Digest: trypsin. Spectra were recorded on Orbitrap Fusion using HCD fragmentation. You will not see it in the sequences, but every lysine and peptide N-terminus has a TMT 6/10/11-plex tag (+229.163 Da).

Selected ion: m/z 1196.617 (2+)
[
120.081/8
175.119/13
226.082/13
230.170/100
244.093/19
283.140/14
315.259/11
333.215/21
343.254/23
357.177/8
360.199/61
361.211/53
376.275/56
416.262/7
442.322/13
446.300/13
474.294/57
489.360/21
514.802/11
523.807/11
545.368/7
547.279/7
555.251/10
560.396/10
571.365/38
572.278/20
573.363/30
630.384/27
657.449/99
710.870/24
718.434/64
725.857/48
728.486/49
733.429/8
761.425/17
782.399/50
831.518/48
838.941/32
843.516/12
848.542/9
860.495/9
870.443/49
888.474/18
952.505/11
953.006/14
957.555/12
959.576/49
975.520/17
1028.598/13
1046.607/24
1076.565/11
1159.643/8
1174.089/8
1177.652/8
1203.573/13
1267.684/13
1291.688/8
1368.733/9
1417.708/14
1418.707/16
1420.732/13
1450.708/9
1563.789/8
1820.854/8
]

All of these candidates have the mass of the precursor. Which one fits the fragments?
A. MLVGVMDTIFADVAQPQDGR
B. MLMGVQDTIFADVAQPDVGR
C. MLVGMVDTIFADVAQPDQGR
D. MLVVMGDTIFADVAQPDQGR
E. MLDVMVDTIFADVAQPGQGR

It's C: MLVGMVDTIFADVAQPDQGR.

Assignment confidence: confident, 99%
Matched peaks: 120.081 = Imm-F | 175.119 = y1 | 230.170 = intact tag | 333.215 = a1 | 357.177 = int. ADVA | 360.199 = y3 | 361.211 = b1 | 446.300 = a2 | 474.294 = b2 | 545.368 = a3 | 555.251 = y5-NH3 | 572.278 = y5 | 573.363 = b3 | 630.384 = b4 | 733.429 = a5 | 761.425 = b5 | 860.495 = b6 | 870.443 = y8 | 975.520 = b7 | 1076.565 = b8 | 1203.573 = y11 | 1417.708 = y13 | 1418.707 = y13 iso1